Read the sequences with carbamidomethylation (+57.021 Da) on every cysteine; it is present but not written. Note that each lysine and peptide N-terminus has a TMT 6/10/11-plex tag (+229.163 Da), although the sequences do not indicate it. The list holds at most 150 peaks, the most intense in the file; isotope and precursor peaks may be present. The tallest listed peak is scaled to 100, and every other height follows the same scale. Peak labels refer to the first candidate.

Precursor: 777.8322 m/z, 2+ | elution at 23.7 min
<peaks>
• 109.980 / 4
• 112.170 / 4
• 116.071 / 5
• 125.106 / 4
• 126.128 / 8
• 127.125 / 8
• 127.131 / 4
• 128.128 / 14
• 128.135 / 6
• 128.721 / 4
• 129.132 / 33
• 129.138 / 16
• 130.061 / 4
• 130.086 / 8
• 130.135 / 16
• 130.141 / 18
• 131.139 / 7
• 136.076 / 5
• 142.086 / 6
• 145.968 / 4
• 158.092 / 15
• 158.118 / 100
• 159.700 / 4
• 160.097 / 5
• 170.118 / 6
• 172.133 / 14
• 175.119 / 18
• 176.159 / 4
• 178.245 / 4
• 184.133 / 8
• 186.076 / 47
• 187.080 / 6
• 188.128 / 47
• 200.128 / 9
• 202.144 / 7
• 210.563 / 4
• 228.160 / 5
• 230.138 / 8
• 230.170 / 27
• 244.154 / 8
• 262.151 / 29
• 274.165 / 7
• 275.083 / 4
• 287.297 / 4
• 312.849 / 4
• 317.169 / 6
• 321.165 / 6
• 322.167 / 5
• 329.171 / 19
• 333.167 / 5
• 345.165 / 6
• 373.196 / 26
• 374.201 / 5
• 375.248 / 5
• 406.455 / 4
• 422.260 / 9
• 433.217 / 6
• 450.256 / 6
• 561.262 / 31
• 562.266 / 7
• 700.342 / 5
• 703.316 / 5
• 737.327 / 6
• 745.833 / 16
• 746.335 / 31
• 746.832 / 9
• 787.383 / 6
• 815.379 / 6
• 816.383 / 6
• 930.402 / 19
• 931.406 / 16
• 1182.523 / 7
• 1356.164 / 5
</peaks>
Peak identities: 175.119 y1 | 262.151 y2 | 450.256 b2 | 700.342 b4 | 815.379 b5 | 930.402 b6 | 158.092 y1-NH3 | 561.262 y5-CH4SO | 422.260 a2 | 787.383 a5 | 745.833 precursor-CH4SO 2+ | 136.076 imm(Y) | 230.170 intact tag | 126.128 reporter ion | 127.125 reporter ion | 127.131 reporter ion | 128.128 reporter ion | 128.135 reporter ion | 129.132 reporter ion | 129.138 reporter ion | 130.135 reporter ion | 130.141 reporter ion | 131.139 reporter ion | 562.266 y5-CH4SO isotope | 816.383 b5 isotope | 931.406 b6 isotope
Suggested sequence: GYSYDDSM(ox)ESR (confidence 0.99)
Calculated mass: 1553.6507 Da
Share of listed intensity explained: 41%
Bond coverage: 6 of 10
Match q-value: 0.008
Measured neutral mass: 1553.650 Da

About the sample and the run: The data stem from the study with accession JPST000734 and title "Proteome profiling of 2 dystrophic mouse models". Origin (species): Mus musculus. Sample details: strain: C57BL/6 background; material: tibialis anterior muscle; health: mixed: healthy and Duchenne muscular dystrophy models; time: 16 weeks of age; multiplexed genotypes: wild type, mdx, mdx52 (3 mice each); fraction: IEF fraction 12. The digesting enzyme was trypsin. Precursors were fragmented using HCD; instrument: Q Exactive.